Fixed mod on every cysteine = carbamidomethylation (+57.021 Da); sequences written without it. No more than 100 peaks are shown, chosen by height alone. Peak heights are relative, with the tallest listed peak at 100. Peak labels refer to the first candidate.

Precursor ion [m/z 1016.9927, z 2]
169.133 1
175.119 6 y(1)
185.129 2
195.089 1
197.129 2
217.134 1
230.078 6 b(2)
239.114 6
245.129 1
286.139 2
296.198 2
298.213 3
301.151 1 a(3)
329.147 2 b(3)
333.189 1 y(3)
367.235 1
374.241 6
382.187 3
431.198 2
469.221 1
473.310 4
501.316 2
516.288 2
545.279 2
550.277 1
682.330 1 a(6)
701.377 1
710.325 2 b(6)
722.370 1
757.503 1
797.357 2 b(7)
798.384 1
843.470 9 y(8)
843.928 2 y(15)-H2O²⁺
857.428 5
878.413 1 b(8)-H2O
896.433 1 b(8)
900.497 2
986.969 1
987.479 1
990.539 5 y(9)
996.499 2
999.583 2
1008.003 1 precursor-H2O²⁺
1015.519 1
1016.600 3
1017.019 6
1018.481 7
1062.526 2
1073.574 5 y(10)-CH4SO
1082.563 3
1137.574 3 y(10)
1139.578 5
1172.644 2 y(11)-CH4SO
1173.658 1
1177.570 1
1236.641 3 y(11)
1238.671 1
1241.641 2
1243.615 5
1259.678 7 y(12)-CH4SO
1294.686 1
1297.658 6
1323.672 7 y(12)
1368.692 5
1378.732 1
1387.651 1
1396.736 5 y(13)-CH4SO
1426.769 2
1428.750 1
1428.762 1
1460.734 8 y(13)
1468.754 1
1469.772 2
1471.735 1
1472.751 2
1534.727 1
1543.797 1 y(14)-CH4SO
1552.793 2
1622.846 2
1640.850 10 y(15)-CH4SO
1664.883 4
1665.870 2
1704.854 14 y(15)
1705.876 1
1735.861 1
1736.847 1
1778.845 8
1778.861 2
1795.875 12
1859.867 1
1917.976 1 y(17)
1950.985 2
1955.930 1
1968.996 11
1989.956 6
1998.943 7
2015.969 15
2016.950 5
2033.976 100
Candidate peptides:
- DNVPFHSVM[Oxidation]FPATQLGTR - 90%
Molecular formula: C90H137N25O27S | Observed mass: 2031.971 Da | Order taken from the database: P4-F5, P11-L15, G16-T17

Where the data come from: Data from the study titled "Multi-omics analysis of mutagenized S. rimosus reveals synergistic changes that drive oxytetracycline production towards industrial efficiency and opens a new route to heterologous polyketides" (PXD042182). Organism of origin: Streptomyces rimosus subsp. rimosus. The sample: material: cells. The proteins had been digested by trypsin. Acquisition was done on Q Exactive HF. The peak lists were processed by MaxQuant, which moves fragments of known charge to their 1+ m/z.